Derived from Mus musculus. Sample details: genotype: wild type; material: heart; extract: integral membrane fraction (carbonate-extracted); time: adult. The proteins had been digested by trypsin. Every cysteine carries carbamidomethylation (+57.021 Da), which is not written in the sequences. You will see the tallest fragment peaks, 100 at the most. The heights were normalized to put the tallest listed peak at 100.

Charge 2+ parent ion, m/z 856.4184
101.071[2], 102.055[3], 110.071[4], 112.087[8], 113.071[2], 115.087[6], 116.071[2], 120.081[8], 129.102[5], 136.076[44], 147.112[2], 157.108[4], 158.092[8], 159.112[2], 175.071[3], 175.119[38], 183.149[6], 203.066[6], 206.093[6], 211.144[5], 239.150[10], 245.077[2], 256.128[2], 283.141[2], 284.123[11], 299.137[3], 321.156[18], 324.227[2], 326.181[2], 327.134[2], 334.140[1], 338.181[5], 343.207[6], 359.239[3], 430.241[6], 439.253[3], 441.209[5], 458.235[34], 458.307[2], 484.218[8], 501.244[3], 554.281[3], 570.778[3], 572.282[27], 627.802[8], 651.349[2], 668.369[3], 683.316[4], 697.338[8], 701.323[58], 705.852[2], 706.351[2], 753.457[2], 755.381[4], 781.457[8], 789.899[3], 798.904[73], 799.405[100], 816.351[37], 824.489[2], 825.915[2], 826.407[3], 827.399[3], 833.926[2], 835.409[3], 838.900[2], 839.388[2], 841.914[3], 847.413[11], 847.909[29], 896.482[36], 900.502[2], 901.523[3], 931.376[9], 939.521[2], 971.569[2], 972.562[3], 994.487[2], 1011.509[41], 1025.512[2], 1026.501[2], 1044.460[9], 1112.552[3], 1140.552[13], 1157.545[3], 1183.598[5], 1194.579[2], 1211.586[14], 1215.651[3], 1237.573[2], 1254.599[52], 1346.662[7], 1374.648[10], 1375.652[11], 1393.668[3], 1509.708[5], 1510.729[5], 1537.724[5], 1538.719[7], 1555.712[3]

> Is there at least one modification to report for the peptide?
No modification to report.

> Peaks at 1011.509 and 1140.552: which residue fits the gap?
The gap equals 129.043 and corresponds to glutamate (E), which has a residue mass of 129.043.

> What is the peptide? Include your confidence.
DSVRPLLDDEAYYR
Confidence: secure, 99%
Other contenders: none close

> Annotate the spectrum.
{"175.119": "y1+ +R", "338.181": "y2+ +Y", "501.244": "y3+ +Y", "572.282": "y4+ +A", "701.323": "y5+ +E", "816.351": "y6+ +D", "931.376": "y7+ +D", "1044.460": "y8+ +L", "1157.545": "y9+ +L", "1254.599": "y10+ +P", "627.802": "y10++", "705.852": "y11++ +R", "755.381": "y12++ +V", "798.904": "y13++ +S", "203.066": "b2+ +DS", "458.235": "b4+ +VR", "668.369": "b6+ +PL", "781.457": "b7+ +L", "896.482": "b8+ +D", "1011.509": "b9+ +D", "1140.552": "b10+ +E", "570.778": "b10++", "1211.586": "b11+ +A", "1374.648": "b12+ +Y", "1537.724": "b13+ +Y", "157.108": "y1-H2O+", "158.092": "y1-NH3+", "321.156": "y2-NH3+", "484.218": "y3-NH3+", "683.316": "y5-H2O+", "1237.573": "y10-NH3+", "1393.668": "y11-NH3+", "697.338": "y11-NH3++", "789.899": "y13-H2O++", "284.123": "b3-H2O+", "441.209": "b4-NH3+", "651.349": "b6-NH3+", "994.487": "b9-NH3+", "175.071": "a2+", "430.241": "a4+", "753.457": "a7+", "1112.552": "a10+", "1183.598": "a11+", "1346.662": "a12+", "847.413": "p-H2O++", "847.909": "p-NH3++", "183.149": "int. PL-CO", "211.144": "int. PL", "245.077": "int. DE", "299.137": "int. YY-CO", "324.227": "int. PLL", "327.134": "int. YY", "343.207": "int. SVR", "439.253": "int. PLLD", "554.281": "int. PLLDD", "102.055": "immonium E", "112.087": "immonium R-NH3", "136.076": "immonium Y", "706.351": "y11++ isotope", "799.405": "y13++ isotope", "1375.652": "b12+ isotope", "1538.719": "b13+ isotope"}

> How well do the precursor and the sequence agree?
We calculate m/z 856.4179, so the error is +0.5 ppm.

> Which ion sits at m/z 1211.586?
The ion at m/z 1211.586 is b11+, corresponding to the first 11 residues (DSVRPLLDDEA), charge 1+.